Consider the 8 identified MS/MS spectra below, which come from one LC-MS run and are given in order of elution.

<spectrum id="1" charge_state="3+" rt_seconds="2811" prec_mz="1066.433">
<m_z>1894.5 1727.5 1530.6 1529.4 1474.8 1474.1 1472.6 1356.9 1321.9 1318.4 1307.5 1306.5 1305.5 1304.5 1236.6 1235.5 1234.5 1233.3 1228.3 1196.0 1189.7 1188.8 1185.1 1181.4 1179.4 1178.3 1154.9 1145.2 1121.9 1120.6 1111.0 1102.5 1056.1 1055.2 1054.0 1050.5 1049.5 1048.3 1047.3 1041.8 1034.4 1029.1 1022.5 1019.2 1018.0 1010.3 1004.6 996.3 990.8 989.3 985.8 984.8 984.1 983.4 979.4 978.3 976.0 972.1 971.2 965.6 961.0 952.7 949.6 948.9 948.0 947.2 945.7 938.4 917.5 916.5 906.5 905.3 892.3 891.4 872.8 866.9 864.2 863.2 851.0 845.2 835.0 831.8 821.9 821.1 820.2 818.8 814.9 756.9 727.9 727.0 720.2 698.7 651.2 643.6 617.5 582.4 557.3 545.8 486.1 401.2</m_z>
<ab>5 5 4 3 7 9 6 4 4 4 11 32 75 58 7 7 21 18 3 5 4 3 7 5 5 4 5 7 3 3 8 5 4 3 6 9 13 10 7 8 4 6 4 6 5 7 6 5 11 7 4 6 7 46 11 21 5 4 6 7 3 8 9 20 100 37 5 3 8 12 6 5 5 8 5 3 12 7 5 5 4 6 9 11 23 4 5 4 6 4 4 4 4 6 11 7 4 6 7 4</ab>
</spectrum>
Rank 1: (tmt)-QQAGGC(cam)GC(cam)GGAAPAGGC(cam)GC(cam)GGAASAGGC(cam)GC(cam)GPR
Est. probability: 99%
Modified residues: a TMT 6/10/11-plex tag on the N-terminus, carbamidomethylation on C6, carbamidomethylation on C8, carbamidomethylation on C17, carbamidomethylation on C19, carbamidomethylation on C28 and carbamidomethylation on C30
Molecular formula: C116[13C]4H194N45[15N]O45S6
Explained intensity: 29%
Protein match: 4Fe-4S ferredoxin (PAPYR_5507, A0ABQ8UHM7)
Neutral mass: 3196.277 Da
Peak identities:
1304.5 → b12
947.2 → y21^2
820.2 → y8
1234.5 → y14
978.3 → y10
1233.3 → b11
1049.5 → y11
979.4 → y10 iso1
821.1 → y8 iso1
617.5 → y14^2 or b11^2
1048.3 → b8
1050.5 → y11 iso1
891.4 → y9
1235.5 → y14 iso1
863.2 → y19^2
1472.6 → b14
892.3 → y9 iso1
835.0 → y18^2
557.3 → b3

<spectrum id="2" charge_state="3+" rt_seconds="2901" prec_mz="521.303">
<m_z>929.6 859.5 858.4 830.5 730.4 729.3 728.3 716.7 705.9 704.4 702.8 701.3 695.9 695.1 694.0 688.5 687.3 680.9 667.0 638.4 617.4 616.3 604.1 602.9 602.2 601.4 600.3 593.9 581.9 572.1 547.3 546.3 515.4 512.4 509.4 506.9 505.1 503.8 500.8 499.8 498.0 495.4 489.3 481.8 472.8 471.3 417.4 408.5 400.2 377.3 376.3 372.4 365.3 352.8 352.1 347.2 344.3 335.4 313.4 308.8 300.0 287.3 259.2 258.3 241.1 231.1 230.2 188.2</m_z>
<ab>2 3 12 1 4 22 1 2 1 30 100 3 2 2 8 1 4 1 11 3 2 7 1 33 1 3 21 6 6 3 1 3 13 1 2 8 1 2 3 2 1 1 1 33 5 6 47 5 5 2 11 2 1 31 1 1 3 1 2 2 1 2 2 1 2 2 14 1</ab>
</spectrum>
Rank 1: (tmt)-GIAEEEATRK(tmt)
Est. probability: 99%
Modified residues: a TMT 6/10/11-plex tag on the N-terminus and a TMT 6/10/11-plex tag on K10
Molecular formula: C61[13C]8H118N16[15N]2O22
Explained intensity: 53%
Protein match: SPFH domain/Band 7 family protein (PAPYR_3685, A0ABQ8UNB1)
Neutral mass: 1560.887 Da
Peak identities:
417.4 → y5^2
481.8 → y6^2
352.8 → y4^2
704.4 → y4
729.3 → b5
600.3 → b4
858.4 → b6
376.3 → y1
506.9 → b8-H2O^2
616.3 → y3-NH3
581.9 → y8^2
471.3 → b3
593.9 → b9^2
400.2 → b2
472.8 → y6-H2O^2
730.4 → b5 iso1
687.3 → y4-NH3
601.4 → b4 iso1
638.4 → y9^2
546.3 → y7^2
859.5 → b6 iso1
617.4 → y3-NH3 iso1
377.3 → y1 iso1
688.5 → y4-NH3 iso1

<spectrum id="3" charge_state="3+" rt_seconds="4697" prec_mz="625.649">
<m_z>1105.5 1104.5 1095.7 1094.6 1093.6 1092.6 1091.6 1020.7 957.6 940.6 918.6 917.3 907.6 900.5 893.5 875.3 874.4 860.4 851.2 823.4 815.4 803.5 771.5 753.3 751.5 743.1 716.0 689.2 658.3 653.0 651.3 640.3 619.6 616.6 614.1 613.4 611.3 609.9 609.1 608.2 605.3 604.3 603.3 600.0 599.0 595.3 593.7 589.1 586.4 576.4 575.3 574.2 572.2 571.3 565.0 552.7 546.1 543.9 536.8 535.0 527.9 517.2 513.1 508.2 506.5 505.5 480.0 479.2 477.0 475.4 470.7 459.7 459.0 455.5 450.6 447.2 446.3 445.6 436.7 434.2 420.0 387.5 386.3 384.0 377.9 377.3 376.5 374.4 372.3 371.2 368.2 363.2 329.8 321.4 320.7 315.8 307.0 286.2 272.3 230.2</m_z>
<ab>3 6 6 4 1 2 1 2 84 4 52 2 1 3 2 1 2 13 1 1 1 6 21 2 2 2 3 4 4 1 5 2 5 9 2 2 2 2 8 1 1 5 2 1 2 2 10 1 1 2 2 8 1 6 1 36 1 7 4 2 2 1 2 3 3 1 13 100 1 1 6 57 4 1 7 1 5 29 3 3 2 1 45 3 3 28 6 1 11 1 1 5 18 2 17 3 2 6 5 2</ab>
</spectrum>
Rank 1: (tmt)-FGHSLFPGNDEAQAR
Est. probability: 99%
Modified residues: a TMT 6/10/11-plex tag on the N-terminus
Molecular formula: C80[13C]4H124N23[15N]O25
Explained intensity: 71%
Protein match: Glutathione S-transferase 1 (PAPYR_2069, A0ABQ8UQQ1)
Neutral mass: 1873.925 Da
Peak identities:
479.2 → y9^2
957.6 → y9
459.7 → b6^2
918.6 → b6
386.3 → b5^2
552.7 → y10^2
445.6 → y4
377.3 → b1
771.5 → b5
329.8 → b4^2
320.7 → b4-H2O^2
860.4 → y8
593.7 → b9^2
574.2 → y5
1104.5 → y10
571.3 → b3
803.5 → y7
658.3 → b4
716.0 → b11^2
434.2 → b2
900.5 → b6-H2O
1105.5 → y10 iso1
575.3 → y5 iso1
572.2 → b3 iso1

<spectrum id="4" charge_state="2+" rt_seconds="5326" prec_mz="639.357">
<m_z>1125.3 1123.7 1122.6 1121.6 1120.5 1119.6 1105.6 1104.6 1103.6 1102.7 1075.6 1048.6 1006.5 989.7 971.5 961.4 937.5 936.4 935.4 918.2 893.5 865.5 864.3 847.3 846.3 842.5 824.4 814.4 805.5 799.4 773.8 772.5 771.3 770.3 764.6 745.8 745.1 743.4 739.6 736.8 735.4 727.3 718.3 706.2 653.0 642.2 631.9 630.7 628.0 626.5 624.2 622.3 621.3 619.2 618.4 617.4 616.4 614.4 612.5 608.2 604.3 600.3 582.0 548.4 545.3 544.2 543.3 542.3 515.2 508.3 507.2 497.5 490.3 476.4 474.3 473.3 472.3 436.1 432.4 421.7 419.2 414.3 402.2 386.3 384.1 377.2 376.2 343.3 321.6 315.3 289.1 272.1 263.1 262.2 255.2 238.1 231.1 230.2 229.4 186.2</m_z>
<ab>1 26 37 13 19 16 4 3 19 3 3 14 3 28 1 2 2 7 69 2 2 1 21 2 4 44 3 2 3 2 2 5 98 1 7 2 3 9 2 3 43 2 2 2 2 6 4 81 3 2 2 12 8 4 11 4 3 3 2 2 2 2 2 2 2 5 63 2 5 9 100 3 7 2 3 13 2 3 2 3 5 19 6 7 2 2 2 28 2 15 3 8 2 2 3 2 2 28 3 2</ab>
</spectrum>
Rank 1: (tmt)-LAEVEAFNR
Est. probability: 99%
Modified residues: a TMT 6/10/11-plex tag on the N-terminus
Molecular formula: C54[13C]4H93N14[15N]O17
Explained intensity: 67%
Protein match: Xanthine dehydrogenase (PAPYR_7178, A0ABQ8UI25)
Neutral mass: 1276.699 Da
Peak identities:
507.2 → y4
771.3 → b5
630.7 → prec-H2O^2
935.4 → y8
543.3 → b3
842.5 → b6
735.4 → y6
989.7 → b7
343.3 → b1
864.3 → y7
414.3 → b2
1103.6 → b8
315.3 → a1
508.3 → y4 iso1
272.1 → y2-NH3
490.3 → y4-NH3
936.4 → y8 iso1
386.3 → a2
419.2 → y3-NH3
544.2 → b3 iso1
772.5 → b5 iso1
846.3 → y7-H2O
436.1 → y3
1104.6 → b8 iso1
614.4 → a4
824.4 → b6-H2O
289.1 → y2
1075.6 → a8
718.3 → y6-NH3
847.3 → y7-H2O iso1
865.5 → y7 iso1

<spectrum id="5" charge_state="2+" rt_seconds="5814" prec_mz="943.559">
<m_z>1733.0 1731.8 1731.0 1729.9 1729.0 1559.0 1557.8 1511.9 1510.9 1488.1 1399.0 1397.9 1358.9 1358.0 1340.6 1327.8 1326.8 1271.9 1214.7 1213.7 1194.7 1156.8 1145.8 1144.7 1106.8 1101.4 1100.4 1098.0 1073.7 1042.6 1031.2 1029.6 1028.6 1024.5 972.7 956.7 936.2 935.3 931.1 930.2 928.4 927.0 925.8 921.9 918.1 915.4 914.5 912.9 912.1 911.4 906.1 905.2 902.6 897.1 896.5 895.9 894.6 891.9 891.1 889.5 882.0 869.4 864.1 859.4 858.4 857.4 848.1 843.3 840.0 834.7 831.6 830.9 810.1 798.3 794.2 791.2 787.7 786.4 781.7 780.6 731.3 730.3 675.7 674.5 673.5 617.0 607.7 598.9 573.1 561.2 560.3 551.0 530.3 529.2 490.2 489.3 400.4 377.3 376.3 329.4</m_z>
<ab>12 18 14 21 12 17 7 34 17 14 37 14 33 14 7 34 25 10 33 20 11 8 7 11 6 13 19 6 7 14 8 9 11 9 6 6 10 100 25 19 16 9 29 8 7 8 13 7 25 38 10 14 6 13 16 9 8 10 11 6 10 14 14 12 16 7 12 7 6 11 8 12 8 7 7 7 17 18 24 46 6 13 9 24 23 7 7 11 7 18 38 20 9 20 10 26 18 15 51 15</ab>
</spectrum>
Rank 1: (tmt)-VAESNQNQLLAIK(tmt)
Est. probability: 99%
Modified residues: a TMT 6/10/11-plex tag on the N-terminus and a TMT 6/10/11-plex tag on K13
Molecular formula: C77[13C]8H146N20[15N]2O25
Explained intensity: 31%
Protein match: RhoGEF domain (PAPYR_6273, A0ABQ8UHZ3)
Neutral mass: 1885.103 Da
Peak identities:
376.3 → y1
560.3 → y3
489.3 → y2
1326.8 → b10
673.5 → y4
529.2 → b3
1213.7 → b9
1100.4 → b8
561.2 → y3 iso1
400.4 → b2
786.4 → y5
1510.9 → b12
858.4 → b6
377.3 → y1 iso1
329.4 → b1
1397.9 → b11
1358.0 → y10
914.5 → y6
1101.4 → b8 iso1
730.3 → b5
1028.6 → y7
490.2 → y2 iso1
530.3 → b3 iso1
1029.6 → y7 iso1
1156.8 → y8
915.4 → y6 iso1
1557.8 → y12
731.3 → b5 iso1
972.7 → b7

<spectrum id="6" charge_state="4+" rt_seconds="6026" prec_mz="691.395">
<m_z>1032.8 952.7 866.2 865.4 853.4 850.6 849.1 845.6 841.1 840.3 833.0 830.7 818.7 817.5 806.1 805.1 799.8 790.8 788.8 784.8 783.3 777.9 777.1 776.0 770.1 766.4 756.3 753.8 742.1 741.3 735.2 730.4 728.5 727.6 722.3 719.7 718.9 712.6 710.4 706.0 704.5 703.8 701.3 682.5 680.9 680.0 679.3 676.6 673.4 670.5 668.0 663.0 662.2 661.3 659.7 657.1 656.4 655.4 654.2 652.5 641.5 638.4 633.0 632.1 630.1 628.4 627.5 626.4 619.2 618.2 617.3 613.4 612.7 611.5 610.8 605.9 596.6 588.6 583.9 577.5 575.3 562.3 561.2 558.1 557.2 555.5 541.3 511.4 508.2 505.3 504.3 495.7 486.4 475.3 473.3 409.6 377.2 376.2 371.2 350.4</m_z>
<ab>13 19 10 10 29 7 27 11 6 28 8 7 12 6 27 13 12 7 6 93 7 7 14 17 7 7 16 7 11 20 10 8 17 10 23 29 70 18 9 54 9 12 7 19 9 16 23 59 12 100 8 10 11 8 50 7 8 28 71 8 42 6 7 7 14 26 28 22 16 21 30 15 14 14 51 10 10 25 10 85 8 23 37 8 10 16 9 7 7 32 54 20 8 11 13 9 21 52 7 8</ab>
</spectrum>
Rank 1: (tmt)-VVIIPDDNDAAADAPK(tmt)PEPK(tmt)
Est. probability: 99%
Modified residues: a TMT 6/10/11-plex tag on the N-terminus, a TMT 6/10/11-plex tag on K16 and a TMT 6/10/11-plex tag on K20
Molecular formula: C115[13C]12H207N26[15N]3O38
Explained intensity: 23%
Protein match: SWI/SNF chromatin-remodeling complex subunit snf22 (PAPYR_3958, A0ABQ8UT29)
Neutral mass: 2761.551 Da
Peak identities:
670.5 → y8^2
577.5 → y6^2
676.6 → b11^2
706.0 → y9^2
376.2 → y1
641.5 → b10^2
712.6 → b12^2
473.3 → y2
1032.8 → b16^2
541.3 → b3
350.4 → y4^2
668.0 → b11-H2O^2
770.1 → b13^2

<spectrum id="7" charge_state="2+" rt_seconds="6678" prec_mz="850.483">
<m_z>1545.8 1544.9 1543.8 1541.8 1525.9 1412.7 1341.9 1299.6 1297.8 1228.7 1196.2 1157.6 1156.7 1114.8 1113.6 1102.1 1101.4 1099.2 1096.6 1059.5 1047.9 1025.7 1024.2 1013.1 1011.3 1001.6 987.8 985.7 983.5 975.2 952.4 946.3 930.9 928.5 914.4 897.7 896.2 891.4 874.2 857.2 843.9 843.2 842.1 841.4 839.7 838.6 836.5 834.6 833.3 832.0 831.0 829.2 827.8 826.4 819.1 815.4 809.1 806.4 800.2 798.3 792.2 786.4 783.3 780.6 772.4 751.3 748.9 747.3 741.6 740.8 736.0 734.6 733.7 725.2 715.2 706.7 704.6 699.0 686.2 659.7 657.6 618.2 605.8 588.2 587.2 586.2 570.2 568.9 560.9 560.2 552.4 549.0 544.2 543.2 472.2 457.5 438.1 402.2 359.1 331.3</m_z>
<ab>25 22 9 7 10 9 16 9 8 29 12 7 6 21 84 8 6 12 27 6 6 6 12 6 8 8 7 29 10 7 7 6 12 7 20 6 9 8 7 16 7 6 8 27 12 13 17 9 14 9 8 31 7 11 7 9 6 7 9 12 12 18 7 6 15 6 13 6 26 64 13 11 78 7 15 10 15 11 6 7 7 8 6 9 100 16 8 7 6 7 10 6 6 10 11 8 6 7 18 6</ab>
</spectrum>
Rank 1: (tmt)-ELDQGAASIGQLIR
Est. probability: 99%
Modified residues: a TMT 6/10/11-plex tag on the N-terminus
Molecular formula: C70[13C]4H127N20[15N]O24
Explained intensity: 40%
Protein match: Structural maintenance of chromosomes protein (PAPYR_1950, A0ABQ8UV10)
Neutral mass: 1698.951 Da
Peak identities:
587.2 → b3
1113.6 → y11
985.7 → y10
1228.7 → y12
841.4 → prec-H2O^2
1096.6 → b9-H2O or y11-NH3
1114.8 → y11 iso1
914.4 → b7
786.4 → y7
359.1 → b1
586.2 → y5
1341.9 → y13
857.2 → y8
772.4 → b5
715.2 → b4
472.2 → b2
826.4 → b6-NH3
1525.9 → b13
983.5 → b8-H2O
815.4 → a6
1299.6 → b11
588.2 → b3 iso1
1412.7 → b12
1001.6 → b8
928.5 → y9
331.3 → a1

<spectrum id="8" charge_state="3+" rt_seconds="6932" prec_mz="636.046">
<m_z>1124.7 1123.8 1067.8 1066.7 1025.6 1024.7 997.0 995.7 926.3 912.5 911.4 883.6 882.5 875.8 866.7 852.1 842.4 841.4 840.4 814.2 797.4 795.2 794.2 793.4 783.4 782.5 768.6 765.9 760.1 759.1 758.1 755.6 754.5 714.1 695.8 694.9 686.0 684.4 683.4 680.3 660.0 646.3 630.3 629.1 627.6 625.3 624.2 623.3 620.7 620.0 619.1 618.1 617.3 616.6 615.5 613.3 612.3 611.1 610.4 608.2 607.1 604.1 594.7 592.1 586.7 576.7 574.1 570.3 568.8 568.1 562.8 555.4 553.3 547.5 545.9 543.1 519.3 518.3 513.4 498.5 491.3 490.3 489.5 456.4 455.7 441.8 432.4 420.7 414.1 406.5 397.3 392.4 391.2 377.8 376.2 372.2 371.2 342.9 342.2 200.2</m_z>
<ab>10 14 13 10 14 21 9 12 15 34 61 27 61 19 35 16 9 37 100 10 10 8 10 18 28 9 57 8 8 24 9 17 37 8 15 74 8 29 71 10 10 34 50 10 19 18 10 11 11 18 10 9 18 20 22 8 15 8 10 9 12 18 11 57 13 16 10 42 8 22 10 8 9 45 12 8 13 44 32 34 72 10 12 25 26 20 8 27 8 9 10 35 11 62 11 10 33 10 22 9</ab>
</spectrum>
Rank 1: (tmt)-LAVGLAQLAGHQFPVR
Est. probability: 99%
Modified residues: a TMT 6/10/11-plex tag on the N-terminus
Molecular formula: C85[13C]4H145N24[15N]O21
Explained intensity: 51%
Protein match: Peptidase M20 (PAPYR_10266, A0ABQ8U6D6)
Neutral mass: 1905.116 Da
Peak identities:
840.4 → y7
694.9 → b12^2
683.4 → b5
911.4 → y8
882.5 → b7
768.6 → b13^2
630.3 → prec-H2O^3
518.3 → y4
570.3 → b4
841.4 → y7 iso1
754.5 → b6
866.7 → b15^2
392.4 → y6^2
646.3 → y5
498.5 → b8^2
912.5 → y8 iso1
371.2 → y3
513.4 → b3
684.4 → b5 iso1
783.4 → y6
883.6 → b7 iso1
456.4 → y8^2
755.6 → b6 iso1
576.7 → y10^2
612.3 → y11^2
519.3 → y4 iso1
995.7 → b8
1066.7 → b9
372.2 → y3 iso1
782.5 → y15^2
568.8 → y10-NH3^2
414.1 → b2

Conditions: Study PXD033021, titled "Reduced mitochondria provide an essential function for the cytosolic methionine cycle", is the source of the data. The analysed material came from Paratrimastix pyriformis. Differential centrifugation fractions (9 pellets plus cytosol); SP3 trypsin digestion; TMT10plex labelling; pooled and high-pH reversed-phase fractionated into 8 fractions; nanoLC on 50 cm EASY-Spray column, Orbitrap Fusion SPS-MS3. Experimental condition: material: cells; tmt channels: differential centrifugation subcellular fractions (LOPIT). The digestion used trypsin. The spectra come from Orbitrap Fusion, and fragmentation was by CID. Fragment m/z values are accurate only to about 0.5.